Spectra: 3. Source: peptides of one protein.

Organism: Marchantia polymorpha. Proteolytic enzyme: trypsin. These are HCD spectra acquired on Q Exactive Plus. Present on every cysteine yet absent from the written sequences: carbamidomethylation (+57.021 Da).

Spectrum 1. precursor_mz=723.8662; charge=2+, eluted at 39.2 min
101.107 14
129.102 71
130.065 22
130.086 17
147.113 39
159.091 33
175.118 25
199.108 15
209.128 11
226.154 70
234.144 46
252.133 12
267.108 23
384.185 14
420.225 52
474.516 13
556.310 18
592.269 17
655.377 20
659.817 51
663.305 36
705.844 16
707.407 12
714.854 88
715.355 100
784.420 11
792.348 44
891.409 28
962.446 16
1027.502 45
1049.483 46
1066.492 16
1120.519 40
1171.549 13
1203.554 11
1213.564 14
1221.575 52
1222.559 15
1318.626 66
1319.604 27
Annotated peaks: 101.107 a1 | 129.102 y1-H2O | 130.086 y1-NH3 | 147.113 y1 | 159.091 Imm-W | 199.108 int PT | 209.128 b2-NH3 | 226.154 b2 | 234.144 y2 | 420.225 y3 | 556.310 b6 | 592.269 y5 | 655.377 b7 | 659.817 y13++ | 663.305 y6 | 714.854 precursor-H2O++ | 715.355 precursor-NH3++ | 784.420 b8 | 792.348 y7 | 891.409 y8 | 962.446 y9 | 1027.502 b11 | 1049.483 y10 | 1120.519 y11 | 1203.554 y12-H2O | 1213.564 b12 | 1221.575 y12 | 1318.626 y13
Putative peptide: KPTASAVEAGDWSK
Match probability: 0.99

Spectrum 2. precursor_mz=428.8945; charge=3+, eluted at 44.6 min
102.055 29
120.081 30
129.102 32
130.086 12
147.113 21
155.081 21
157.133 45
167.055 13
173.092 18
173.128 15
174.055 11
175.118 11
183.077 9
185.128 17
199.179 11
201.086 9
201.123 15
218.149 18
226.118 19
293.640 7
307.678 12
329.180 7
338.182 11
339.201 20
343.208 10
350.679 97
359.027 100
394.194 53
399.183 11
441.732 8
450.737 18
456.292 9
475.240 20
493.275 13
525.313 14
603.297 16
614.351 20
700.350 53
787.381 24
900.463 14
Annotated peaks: 102.055 a1 | 157.133 int AI-CO | 173.092 a2 | 173.128 int LS-CO | 175.118 y1 | 183.077 b2-H2O | 185.128 int AI | 201.086 b2 | 201.123 int LS | 226.118 int PQ | 293.640 y4-NH3++ | 338.182 y2 | 350.679 y5++ | 394.194 y6++ | 441.732 y7-H2O++ | 450.737 y7++ | 475.240 y3 | 603.297 y4 | 700.350 y5 | 787.381 y6 | 900.463 y7
Putative peptide: EAAILSPQHYR
Match probability: 0.99

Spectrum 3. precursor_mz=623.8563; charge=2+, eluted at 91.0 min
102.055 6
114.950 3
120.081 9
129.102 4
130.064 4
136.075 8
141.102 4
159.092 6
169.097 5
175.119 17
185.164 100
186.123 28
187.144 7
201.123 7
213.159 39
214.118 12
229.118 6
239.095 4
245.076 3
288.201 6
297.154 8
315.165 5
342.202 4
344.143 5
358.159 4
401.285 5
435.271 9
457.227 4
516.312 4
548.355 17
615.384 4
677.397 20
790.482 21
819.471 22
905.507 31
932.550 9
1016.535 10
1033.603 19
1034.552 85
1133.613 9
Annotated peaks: 102.055 Imm-E | 120.081 Imm-F | 175.119 y1 | 185.164 a2 | 201.123 int VE-CO | 213.159 b2 | 229.118 int VE | 245.076 int ED | 288.201 y2 | 342.202 b3 | 344.143 int VED | 358.159 int EDL | 435.271 y3 | 457.227 b4 | 548.355 y4 | 677.397 y5 | 790.482 y6 | 905.507 y7 | 1016.535 y8-H2O | 1034.552 y8 | 1133.613 y9
Putative peptide: LVEDLELFLR
Match probability: 0.99
Looks chimeric with: NVTLGFVDLLR, 2+, precursor 623.86. Ions: 214.118 b2 | 315.165 b3 | 401.285 y3 | 516.312 y4 | 615.384 y5 | 819.471 y7 | 932.550 y8 | 1033.603 y9

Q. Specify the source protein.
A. EF-hand domain-containing protein (AXG93_4620s1440, A0A176VWZ9).

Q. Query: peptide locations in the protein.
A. LVEDLELFLR (179-188), KPTASAVEAGDWSK (205-218), EAAILSPQHYR (372-382).

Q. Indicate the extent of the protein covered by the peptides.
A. Covered residues: 35/857 (4%).